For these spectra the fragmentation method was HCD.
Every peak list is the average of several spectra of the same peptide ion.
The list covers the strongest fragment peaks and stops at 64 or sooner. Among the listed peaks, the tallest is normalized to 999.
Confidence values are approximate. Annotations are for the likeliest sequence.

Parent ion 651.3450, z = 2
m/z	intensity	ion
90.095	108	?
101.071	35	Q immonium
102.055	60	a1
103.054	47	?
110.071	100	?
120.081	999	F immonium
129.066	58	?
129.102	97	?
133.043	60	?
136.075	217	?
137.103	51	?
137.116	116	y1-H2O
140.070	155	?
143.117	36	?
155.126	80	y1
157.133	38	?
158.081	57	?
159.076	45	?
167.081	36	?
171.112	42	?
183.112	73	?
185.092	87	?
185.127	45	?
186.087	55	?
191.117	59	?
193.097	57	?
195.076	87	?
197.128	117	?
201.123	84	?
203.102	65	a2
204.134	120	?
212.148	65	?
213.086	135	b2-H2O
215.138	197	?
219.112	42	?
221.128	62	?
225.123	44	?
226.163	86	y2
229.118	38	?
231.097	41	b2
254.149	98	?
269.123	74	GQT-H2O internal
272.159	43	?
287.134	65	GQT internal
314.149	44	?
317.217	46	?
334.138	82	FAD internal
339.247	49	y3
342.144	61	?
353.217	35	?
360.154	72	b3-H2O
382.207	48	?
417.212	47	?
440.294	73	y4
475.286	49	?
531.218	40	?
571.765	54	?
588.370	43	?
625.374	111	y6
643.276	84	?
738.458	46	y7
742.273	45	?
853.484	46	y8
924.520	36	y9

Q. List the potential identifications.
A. ETFADIGQTLAK(+8) (prob. 99%)